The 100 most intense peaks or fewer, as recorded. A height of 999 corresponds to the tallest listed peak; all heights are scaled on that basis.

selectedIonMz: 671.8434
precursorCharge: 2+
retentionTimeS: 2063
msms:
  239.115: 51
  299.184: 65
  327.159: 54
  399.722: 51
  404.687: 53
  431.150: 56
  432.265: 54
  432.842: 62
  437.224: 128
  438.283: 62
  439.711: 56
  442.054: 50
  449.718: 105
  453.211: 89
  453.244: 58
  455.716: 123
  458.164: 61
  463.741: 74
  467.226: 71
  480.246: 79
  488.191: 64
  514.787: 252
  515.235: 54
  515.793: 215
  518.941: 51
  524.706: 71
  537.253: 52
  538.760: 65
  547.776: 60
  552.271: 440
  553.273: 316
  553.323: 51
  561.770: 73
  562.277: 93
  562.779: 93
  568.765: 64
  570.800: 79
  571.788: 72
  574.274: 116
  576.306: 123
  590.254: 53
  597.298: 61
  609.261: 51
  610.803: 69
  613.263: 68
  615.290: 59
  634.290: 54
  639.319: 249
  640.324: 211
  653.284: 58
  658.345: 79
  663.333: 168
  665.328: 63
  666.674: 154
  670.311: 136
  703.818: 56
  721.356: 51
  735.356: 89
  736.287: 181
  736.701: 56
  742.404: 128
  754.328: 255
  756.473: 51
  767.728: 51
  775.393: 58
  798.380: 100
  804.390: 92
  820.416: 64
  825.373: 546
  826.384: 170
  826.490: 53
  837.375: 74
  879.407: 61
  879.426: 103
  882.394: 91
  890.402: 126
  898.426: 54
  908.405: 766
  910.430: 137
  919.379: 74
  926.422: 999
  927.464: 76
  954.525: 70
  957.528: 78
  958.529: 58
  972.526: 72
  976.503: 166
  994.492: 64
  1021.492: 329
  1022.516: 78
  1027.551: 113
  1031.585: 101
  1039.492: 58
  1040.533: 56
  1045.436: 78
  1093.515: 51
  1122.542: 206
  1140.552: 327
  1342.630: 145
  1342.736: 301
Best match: THVDVSDATLTAL (high)
Modifications: none
Elemental formula: C57H95N15O22
Monoisotopic mass: 1341.6776 Da
Matched intensity: 44%
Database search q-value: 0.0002
From protein: Cytosine deaminase (codA, P25524)
Neutral mass: 1341.672 Da
Termini: one end was not made by the enzyme
Fragment annotation: 239.12 [b2], 453.21 [b4], 552.27 [b5], 639.32 [b6], 754.33 [b7], 825.37 [b8], 926.42 [b9], 1039.49 [b10], 1140.55 [b11], 908.41 [b9-H2O], 1021.49 [b10-H2O], 1122.54 [b11-H2O], 561.77 [b11-H2O(2+)], 597.30 [b12-H2O(2+)], 898.43 [a9], 663.33 [parent-NH3(2+)], 553.27 [b5 M+1], 562.28 [b11-H2O(2+) M+1], 562.78 [b11-H2O(2+) M+2], 640.32 [b6 M+1]

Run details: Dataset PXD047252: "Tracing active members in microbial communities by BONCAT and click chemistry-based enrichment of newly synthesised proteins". Species in the dataset: Saccharomyces cerevisiae and Escherichia coli str. K-12 substr. W3110. Ball-mill lysis, acetone or methanol/chloroform protein extraction, click-chemistry biotin tagging, enrichment on amino acid-blocked streptavidin beads with DTT elution, FASP tryptic digestion; nanoLC timsTOF Pro in PASEF mode. Protease for the digest: trypsin. The data come from Bruker Daltonics timsTOF series.